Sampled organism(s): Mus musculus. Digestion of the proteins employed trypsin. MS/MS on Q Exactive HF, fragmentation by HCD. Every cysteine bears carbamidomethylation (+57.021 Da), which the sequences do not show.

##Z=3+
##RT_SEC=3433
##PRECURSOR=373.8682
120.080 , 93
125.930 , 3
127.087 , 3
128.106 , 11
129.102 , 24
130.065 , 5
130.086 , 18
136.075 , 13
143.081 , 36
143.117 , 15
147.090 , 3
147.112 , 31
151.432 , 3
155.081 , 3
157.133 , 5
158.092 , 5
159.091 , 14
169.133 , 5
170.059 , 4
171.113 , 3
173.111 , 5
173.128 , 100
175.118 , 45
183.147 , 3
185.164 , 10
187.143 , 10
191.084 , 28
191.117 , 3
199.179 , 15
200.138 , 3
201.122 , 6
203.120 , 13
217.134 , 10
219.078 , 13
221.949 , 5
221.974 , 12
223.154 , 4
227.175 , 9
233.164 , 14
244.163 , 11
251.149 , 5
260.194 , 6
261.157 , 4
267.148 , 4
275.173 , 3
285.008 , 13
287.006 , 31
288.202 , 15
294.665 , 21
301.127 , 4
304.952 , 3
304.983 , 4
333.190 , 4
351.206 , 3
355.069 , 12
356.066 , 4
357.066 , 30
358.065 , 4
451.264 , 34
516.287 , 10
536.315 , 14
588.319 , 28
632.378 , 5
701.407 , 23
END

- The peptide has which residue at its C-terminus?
  Arginine, written R.

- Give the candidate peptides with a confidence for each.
  1. SLSMLHYLR (0.99)

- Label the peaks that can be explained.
  136.075 (immonium Y) | 158.092 (y1-NH3) | 173.128 (a2) | 175.118 (y1) | 201.122 (b2) | 288.202 (y2) | 294.665 (y4++) | 351.206 (y5++) | 451.264 (y3) | 588.319 (y4) | 701.407 (y5)

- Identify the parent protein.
  Genetic suppressor element 1 (Gse1, Q3U3C9), residues 983 to 991.